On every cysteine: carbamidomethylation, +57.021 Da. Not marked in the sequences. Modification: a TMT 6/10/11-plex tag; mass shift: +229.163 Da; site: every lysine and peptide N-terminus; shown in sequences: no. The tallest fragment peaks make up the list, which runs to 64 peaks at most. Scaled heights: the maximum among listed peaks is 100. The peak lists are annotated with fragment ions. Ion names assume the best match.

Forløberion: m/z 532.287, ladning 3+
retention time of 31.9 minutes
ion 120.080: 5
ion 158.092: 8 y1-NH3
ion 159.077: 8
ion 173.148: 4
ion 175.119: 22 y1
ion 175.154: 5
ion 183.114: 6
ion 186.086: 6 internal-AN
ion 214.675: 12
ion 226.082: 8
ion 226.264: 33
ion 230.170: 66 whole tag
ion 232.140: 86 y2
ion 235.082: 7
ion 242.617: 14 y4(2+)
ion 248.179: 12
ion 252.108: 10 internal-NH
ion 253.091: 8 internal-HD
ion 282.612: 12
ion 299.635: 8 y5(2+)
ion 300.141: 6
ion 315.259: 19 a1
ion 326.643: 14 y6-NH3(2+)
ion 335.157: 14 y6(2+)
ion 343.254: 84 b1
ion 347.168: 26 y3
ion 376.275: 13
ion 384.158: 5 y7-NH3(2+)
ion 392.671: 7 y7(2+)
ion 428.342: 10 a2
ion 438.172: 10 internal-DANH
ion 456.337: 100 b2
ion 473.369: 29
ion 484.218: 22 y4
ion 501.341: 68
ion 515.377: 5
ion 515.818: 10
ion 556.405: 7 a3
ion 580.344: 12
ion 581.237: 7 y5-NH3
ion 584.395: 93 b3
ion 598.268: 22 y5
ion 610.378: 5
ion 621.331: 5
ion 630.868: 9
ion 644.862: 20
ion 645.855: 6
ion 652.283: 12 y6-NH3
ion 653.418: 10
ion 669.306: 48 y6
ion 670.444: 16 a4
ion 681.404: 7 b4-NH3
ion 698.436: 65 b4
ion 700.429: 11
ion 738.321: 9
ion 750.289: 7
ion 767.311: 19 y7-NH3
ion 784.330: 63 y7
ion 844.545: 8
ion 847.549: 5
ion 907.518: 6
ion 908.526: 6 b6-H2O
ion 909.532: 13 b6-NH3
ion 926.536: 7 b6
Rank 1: LIQNLDANHDGR
Match confidence: 99%
Formula: C64[13C]4H112N21[15N]O22
Cleavages seen: 11 of 11
Protein match: Protein S100-A16 (S100A16, Q96FQ6)
Location: 62-73
Organism: Homo sapiens
Measured neutral mass: 1593.839 Da
Order not shown by the fragments: none

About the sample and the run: Sample species: Homo sapiens. The sample: strain: SaOS-2; material: osteosarcoma cells; tmt mix: MST4 overexpression and empty vector control, three replicates each. Digestion was done with trypsin. Spectra were recorded on Orbitrap Fusion using HCD fragmentation.